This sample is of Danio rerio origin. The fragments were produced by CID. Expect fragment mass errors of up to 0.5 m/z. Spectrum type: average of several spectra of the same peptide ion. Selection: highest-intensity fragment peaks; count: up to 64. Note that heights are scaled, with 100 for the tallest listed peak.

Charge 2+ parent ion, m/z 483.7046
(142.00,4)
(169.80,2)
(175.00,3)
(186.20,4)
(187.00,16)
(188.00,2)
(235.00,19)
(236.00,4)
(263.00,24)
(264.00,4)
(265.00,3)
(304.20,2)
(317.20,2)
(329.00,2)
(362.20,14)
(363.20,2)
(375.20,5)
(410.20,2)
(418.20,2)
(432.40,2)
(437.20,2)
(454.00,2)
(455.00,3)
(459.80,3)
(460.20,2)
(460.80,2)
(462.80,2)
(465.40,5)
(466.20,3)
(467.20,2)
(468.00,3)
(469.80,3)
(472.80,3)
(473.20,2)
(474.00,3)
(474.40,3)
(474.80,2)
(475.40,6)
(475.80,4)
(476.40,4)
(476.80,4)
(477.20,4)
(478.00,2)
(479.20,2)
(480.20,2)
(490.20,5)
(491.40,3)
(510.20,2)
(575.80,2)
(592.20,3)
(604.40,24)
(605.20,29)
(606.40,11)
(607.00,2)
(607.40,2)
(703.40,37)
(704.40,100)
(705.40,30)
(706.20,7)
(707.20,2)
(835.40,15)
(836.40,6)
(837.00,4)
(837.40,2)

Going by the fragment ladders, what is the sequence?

In neutral form, the 2+ precursor at m/z 483.7046 has a mass of 965.395 Da.

y series, read from the C-terminus, beginning at water plus a proton (19.018):
y2 304.20: +285.18 = a mass that would fit E + R, or V + W
y3 375.20: +71.00 = A
y4 490.20: +115.00 = D
y5 605.20: +115.00 = D
y6 704.40: +99.20 = V
y7 835.40: +131.00 = M
Difference between MH+ and the last y ion: 131.00 = M

b-ion series, N-terminus onward, starting at 1.007 (a proton):
b2 263.00: +261.99 = a mass that would fit D + F, or D + M(+15.99), or M + M, or V + Y
b3 362.20: +99.20 = V
b4 477.20: +115.00 = D
b5 592.20: +115.00 = D
The last b ion falls 356.19 short of MH+ minus water, which corresponds to an unassigned stretch

Partial sequence: MMVDDA{285.18}.

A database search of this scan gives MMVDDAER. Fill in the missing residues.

285.18 = ER (calculated 285.144)
Calculated mass 965.395 Da; observed 965.395 Da.

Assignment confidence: confident, 99%
Labelled peaks: a2 235.00, b2 263.00, y2 304.20, b3 362.20, b3 isotope 363.20, y3 375.20, y4-NH3 473.20, b4 477.20, y4 490.20, b5 592.20, y5 605.20, y6 704.40, y6 isotope 705.40, y7 835.40, y7 isotope 836.40